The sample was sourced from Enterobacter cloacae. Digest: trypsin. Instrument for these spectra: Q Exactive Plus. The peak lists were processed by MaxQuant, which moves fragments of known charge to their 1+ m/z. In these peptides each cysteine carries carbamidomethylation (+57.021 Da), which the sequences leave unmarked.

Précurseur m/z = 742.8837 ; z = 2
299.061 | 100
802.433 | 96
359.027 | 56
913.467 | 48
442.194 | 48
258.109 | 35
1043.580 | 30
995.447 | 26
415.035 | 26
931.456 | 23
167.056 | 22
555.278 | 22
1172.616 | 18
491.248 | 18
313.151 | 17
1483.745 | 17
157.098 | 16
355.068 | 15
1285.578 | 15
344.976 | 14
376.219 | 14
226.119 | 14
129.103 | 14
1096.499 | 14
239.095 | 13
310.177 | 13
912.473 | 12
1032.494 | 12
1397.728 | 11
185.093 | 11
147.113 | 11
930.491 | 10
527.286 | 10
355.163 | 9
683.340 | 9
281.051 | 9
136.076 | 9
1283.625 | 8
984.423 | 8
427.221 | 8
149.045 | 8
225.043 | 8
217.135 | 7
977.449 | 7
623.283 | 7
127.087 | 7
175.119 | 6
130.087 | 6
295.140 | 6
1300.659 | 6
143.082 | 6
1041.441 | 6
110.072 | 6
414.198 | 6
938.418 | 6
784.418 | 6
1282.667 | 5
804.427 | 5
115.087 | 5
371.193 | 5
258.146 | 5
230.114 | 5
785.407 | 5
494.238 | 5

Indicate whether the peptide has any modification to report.
None to report.

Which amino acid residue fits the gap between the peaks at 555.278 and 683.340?
The match is glutamine (Q): gap 128.062, residue mass 128.059.

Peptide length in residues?
It contains 13 residues.

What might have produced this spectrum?
SPQEIQPTIDTQK
Reliability: confident, 99%

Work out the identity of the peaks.
129.103 → y1-H2O
130.087 → y1-NH3
147.113 → y1
157.098 → a2
185.093 → b2
226.119 → internal PQ
230.114 → internal TQ
258.109 → internal QE
258.146 → y2-NH3
295.140 → b3-H2O
313.151 → b3
355.163 → internal PQE
371.193 → internal QEI
376.219 → y3
414.198 → a4
427.221 → internal PTID
442.194 → b4
491.248 → y4
527.286 → a5
555.278 → b5
683.340 → b6
784.418 → y7-H2O
785.407 → y7-NH3
802.433 → y7
912.473 → y8-H2O
913.467 → y8-NH3
930.491 → y8
1043.580 → y9
1172.616 → y10
1282.667 → y11-H2O
1397.728 → y12

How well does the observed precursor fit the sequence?
Theoretical m/z = 742.8832, thus error = +0.7 ppm.

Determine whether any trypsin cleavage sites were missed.
None were missed.

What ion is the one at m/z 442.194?
m/z 442.194 is b4: the first 4 residues (SPQE), charge 1+.

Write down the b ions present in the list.
b2, b3, b4, b5 and b6.